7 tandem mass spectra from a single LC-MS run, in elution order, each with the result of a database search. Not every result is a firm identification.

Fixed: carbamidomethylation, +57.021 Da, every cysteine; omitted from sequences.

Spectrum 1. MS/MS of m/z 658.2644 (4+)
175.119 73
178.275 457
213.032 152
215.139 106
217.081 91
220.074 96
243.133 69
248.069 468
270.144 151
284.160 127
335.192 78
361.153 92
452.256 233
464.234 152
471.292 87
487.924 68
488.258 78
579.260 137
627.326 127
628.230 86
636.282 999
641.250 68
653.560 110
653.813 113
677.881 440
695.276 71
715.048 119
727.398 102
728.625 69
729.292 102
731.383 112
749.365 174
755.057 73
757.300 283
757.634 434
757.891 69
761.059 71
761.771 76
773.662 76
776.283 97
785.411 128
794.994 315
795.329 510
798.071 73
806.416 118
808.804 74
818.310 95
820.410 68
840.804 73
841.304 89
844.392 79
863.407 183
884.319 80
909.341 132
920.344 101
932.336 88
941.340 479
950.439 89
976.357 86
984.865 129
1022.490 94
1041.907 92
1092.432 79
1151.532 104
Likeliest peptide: SCLSTIESESSM(ox)ANESNIGDESTK plus a calcium ion in place of two protons (+37.947 Da), site not determined (prob. 0.40)
Measured neutral mass: 2629.028 Da
Peak labels: 220.074 -> a2; 248.069 -> b2; 335.192 -> y3; 361.153 -> b3; 464.234 -> y4; 579.260 -> y5; 636.282 -> y6; 749.365 -> y7; 863.407 -> y8; 920.344 -> y17^2; 950.439 -> y9; 976.357 -> y18-NH3^2; 984.865 -> y18^2

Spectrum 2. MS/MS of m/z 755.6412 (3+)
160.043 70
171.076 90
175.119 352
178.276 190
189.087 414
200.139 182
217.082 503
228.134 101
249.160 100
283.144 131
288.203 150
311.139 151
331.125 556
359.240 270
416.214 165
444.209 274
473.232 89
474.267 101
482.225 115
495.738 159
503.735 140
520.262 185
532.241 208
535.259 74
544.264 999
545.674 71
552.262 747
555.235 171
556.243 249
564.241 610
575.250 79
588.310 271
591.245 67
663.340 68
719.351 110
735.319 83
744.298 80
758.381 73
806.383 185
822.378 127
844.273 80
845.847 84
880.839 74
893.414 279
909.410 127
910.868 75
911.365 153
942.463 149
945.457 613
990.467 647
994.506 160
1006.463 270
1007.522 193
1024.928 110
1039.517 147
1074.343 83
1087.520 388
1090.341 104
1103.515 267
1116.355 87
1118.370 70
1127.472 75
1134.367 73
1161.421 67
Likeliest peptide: SENLMDTTM(ox)DPPSSMNDALR and an aluminium ion in place of three protons (+23.958 Da), position not fixed by the fragments (prob. 0.50) or SENLM(ox)DTTMDPPSSMNDALR + an aluminium ion in place of three protons (+23.958 Da) (site open) (prob. 0.40)
Localization is not certain.
Protein's organism: Saccharomyces cerevisiae | Measured neutral mass: 2263.902 Da
Peak labels under the best match: 175.119 -> y1; 189.087 -> a2; 200.139 -> internal-NL-CO; 217.082 -> b2; 228.134 -> internal-NL; 288.203 -> y2; 331.125 -> b3; 359.240 -> y3; 416.214 -> a4; 444.209 -> b4; 474.267 -> y4; 495.738 -> y9^2; 535.259 -> y10-H2O^2; 544.264 -> y10^2; 575.250 -> b5; 588.310 -> y5; 719.351 -> y6; 806.383 -> y7; 893.414 -> y8; 990.467 -> y9; 1024.928 -> y18^2; 1087.520 -> y10

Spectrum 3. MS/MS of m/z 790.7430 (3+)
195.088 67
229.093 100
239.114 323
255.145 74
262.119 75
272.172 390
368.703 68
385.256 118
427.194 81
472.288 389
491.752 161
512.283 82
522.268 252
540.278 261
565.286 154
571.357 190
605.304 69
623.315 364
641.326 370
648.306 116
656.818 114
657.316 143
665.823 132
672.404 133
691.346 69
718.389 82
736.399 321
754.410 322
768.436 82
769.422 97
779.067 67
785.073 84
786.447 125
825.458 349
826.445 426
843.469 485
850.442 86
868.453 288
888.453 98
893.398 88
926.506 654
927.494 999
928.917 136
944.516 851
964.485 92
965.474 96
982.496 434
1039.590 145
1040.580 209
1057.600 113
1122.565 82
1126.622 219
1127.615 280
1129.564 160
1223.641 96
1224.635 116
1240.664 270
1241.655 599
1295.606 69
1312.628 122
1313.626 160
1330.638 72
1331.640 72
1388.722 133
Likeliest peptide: unassigned
Measured neutral mass: 2369.207 Da

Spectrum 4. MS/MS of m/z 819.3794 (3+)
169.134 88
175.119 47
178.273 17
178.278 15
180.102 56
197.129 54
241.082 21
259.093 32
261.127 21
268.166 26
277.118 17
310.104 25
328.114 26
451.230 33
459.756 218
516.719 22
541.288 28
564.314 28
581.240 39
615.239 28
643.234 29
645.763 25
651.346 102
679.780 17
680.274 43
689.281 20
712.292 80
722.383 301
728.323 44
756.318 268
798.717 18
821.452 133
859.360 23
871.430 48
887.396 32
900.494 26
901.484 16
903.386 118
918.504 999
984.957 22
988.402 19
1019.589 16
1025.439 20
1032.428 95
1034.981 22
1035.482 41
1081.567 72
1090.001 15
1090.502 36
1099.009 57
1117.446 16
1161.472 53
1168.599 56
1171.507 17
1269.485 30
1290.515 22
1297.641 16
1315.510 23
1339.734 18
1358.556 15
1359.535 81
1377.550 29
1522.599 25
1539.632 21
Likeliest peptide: LM(ox)QTEIFEEESYPVASLFER with a sodium ion in place of a proton (+21.982 Da); the site is not settled (prob. 0.90)
Protein's organism: Saccharomyces cerevisiae | Measured neutral mass: 2455.116 Da
Peak labels: 175.119 -> y1; 197.129 -> b2-CH4SO; 241.082 -> internal-EE-H2O; 259.093 -> internal-EE; 261.127 -> b2; 268.166 -> internal-PVA; 277.118 -> internal-FE; 451.230 -> y3; 459.756 -> y8^2; 541.288 -> y9^2; 564.314 -> y4; 651.346 -> y5; 722.383 -> y6; 821.452 -> y7; 900.494 -> y8-H2O; 901.484 -> y8-NH3; 918.504 -> y8; 1081.567 -> y9; 1090.001 -> y18-NH3^2; 1090.502 -> y18-NH3^2+i; 1168.599 -> y10; 1297.641 -> y11

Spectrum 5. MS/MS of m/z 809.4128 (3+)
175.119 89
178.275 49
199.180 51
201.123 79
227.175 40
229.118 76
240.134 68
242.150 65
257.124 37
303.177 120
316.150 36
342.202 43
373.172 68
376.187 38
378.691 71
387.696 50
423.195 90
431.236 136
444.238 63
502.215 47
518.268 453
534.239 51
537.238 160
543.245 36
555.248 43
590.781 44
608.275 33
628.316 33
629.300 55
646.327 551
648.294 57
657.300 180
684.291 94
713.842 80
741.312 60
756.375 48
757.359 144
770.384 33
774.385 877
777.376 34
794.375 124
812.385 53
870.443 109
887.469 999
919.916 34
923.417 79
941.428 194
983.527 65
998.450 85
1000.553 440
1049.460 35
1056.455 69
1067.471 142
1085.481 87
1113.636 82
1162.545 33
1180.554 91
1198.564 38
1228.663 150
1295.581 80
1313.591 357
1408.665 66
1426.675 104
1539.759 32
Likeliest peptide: T(ph)RASVSKEGSIDIIIQQSQQR with an M+2 precursor (prob. 0.35) or TRASVS(ph)KEGSIDIIIQQSQQR with an M+2 precursor (prob. 0.25) or TRASVSKEGS(ph)IDIIIQQSQQR with an M+2 precursor (prob. 0.20) or TRAS(ph)VSKEGSIDIIIQQSQQR with an M+2 precursor (prob. 0.20)
Localization is not certain.
Protein's organism: Saccharomyces cerevisiae | Measured neutral mass: 2425.217 Da (M+2 peak)
Peak labels under the best match: 175.119 -> y1; 199.180 -> internal-II-CO; 201.123 -> internal-SI; 227.175 -> internal-II; 229.118 -> internal-ID; 242.150 -> internal-IQ; 257.124 -> internal-QQ; 303.177 -> y2; 316.150 -> internal-SID; 342.202 -> internal-IDI; 373.172 -> internal-GSID; 378.691 -> y6-H2O^2; 387.696 -> y6^2; 431.236 -> y3; 444.238 -> y7^2; 518.268 -> y4; 628.316 -> y5-H2O; 629.300 -> y5-NH3; 646.327 -> y5; 756.375 -> y6-H2O; 757.359 -> y6-NH3; 774.385 -> y6; 870.443 -> y7-NH3; 887.469 -> y7; 983.527 -> y8-NH3; 1000.553 -> y8; 1113.636 -> y9; 1228.663 -> y10

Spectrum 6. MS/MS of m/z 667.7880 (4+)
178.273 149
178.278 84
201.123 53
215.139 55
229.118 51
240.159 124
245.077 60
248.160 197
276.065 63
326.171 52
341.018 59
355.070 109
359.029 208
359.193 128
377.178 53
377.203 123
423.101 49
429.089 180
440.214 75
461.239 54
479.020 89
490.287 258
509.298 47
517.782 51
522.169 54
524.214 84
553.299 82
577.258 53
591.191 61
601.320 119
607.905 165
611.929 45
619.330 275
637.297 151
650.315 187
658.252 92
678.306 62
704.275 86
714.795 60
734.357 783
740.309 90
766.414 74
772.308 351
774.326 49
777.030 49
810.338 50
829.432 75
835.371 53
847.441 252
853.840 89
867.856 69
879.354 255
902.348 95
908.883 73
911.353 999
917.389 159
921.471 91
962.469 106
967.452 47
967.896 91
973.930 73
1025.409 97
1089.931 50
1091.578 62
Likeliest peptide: DCM(ox)VSLIVDNNLDYDLDEIETK, carrying a calcium ion in place of two protons (+37.947 Da) at an undetermined site (prob. 0.90)
Protein's organism: Saccharomyces cerevisiae | Measured neutral mass: 2667.123 Da
Peak labels: 248.160 -> y2; 276.065 -> b2; 359.193 -> y3-H2O; 377.203 -> y3; 423.101 -> b3; 490.287 -> y4; 522.169 -> b4; 591.191 -> b5-H2O; 601.320 -> y5-H2O; 619.330 -> y5; 704.275 -> b6-H2O; 734.357 -> y6; 829.432 -> y7-H2O; 835.371 -> b7; 847.441 -> y7; 867.856 -> y14^2; 908.883 -> y15-NH3^2; 917.389 -> y15^2; 962.469 -> y8; 973.930 -> y16^2

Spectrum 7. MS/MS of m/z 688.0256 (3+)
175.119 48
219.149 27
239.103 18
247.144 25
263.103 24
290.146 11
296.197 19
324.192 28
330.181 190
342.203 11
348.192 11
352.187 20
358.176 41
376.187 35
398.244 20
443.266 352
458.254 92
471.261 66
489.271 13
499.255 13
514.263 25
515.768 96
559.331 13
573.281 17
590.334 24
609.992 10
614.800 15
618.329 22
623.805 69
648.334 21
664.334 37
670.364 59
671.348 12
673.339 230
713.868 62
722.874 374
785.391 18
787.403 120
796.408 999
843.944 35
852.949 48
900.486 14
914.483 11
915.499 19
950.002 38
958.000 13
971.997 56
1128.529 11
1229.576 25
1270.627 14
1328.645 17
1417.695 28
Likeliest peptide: not identified
Measured neutral mass: 2061.055 Da

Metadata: Source species: Saccharomyces cerevisiae. Crosslinking mass spectrometry was used to check the 3D organisation of the phosphorylated MCM2-7 double hexamer bound to Sld3-Sld7, especially the flexible Sld3/7 regions, in support of cryo-EM models. A single BS3-crosslinked preparation was digested and fractionated by size exclusion chromatography, and each fraction was analysed by LC-MS/MS, with some fractions injected twice. Recorded for this sample: run type: fraction series; material: purified MCM2-7 double hexamer-Sld3/Sld7 protein complex; treatment: BS3 crosslinking; dose: 5 mM BS3; extract: tryptic peptides, size exclusion enriched crosslinked peptides; fraction: SEC fraction 8. Proteolytic enzyme: trypsin. Spectrometer: Orbitrap Fusion Lumos.